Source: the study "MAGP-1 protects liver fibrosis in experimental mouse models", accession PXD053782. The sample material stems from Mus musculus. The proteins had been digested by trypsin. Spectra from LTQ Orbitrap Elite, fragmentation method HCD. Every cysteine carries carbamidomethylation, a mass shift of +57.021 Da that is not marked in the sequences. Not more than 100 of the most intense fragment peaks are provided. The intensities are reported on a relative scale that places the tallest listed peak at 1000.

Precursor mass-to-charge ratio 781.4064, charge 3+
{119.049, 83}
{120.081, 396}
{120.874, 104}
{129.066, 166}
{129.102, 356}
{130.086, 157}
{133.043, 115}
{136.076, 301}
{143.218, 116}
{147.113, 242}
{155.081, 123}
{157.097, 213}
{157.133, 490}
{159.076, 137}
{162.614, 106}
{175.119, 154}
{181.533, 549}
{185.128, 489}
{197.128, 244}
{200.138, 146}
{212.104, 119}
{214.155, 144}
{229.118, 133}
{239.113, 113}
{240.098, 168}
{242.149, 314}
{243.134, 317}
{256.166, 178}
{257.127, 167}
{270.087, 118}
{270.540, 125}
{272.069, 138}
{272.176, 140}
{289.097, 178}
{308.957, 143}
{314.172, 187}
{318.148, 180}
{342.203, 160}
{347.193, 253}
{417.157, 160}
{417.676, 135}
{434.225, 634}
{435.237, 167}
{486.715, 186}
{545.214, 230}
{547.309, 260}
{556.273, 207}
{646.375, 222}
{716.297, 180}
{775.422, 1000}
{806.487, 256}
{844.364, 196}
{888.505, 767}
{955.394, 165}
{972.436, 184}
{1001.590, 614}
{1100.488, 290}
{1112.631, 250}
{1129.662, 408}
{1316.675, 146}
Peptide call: ALENQCQQQIQLIEVLSAEK [99%]
Mods: only the fixed ones
Calculated mass: 2341.1948 Da
Error: +1.1 ppm
Share of listed intensity explained: 62%
Backbone bonds with an ion: 14 of 19
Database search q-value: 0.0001
Protein's organism: Mus musculus
Neutral mass: 2341.197 Da
Interpreted peaks:
| m/z | ion |
|---|---|
| 129.102 | y1-H2O |
| 130.086 | y1-NH3 |
| 133.043 | C(cam) immonium |
| 147.113 | y1 |
| 157.133 | a2 |
| 159.076 | internal SA |
| 185.128 | b2 |
| 214.155 | internal QI-CO |
| 229.118 | internal EV |
| 242.149 | internal QI |
| 243.134 | internal LE |
| 257.127 | internal QQ |
| 289.097 | internal QC |
| 314.172 | b3 |
| 342.203 | internal IEV |
| 347.193 | y3 |
| 417.157 | internal QCQ |
| 434.225 | y4 |
| 545.214 | internal QCQQ |
| 547.309 | y5 |
| 556.273 | b5 |
| 646.375 | y6 |
| 716.297 | b6 |
| 775.422 | y7 |
| 844.364 | b7 |
| 888.505 | y8 |
| 955.394 | b8-NH3 |
| 1001.590 | y9 |
| 1100.488 | b9 |
| 1112.631 | y10-NH3 |